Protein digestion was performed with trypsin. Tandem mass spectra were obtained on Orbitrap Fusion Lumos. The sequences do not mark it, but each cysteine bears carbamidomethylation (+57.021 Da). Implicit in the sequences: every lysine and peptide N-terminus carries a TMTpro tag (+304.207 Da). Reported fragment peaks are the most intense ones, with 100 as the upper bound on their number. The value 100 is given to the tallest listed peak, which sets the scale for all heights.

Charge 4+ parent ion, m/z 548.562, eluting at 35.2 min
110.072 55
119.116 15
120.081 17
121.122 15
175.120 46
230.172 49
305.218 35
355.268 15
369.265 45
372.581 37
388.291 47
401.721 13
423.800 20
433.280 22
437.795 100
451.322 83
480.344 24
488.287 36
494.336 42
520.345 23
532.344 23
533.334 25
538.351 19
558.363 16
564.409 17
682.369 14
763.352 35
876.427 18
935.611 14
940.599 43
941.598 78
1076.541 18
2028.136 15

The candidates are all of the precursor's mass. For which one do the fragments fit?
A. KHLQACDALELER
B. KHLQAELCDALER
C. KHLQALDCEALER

B, i.e. KHLQAELCDALER.

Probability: 0.99
Fragment assignments: Imm-H = 110.072, y1 = 175.120, cleaved tag = 305.218, b1++ = 369.265, b4+++ = 372.581, b2++ = 437.795, y4 = 488.287, b3++ = 494.336, b4++ = 558.363, y6 = 763.352, y7 = 876.427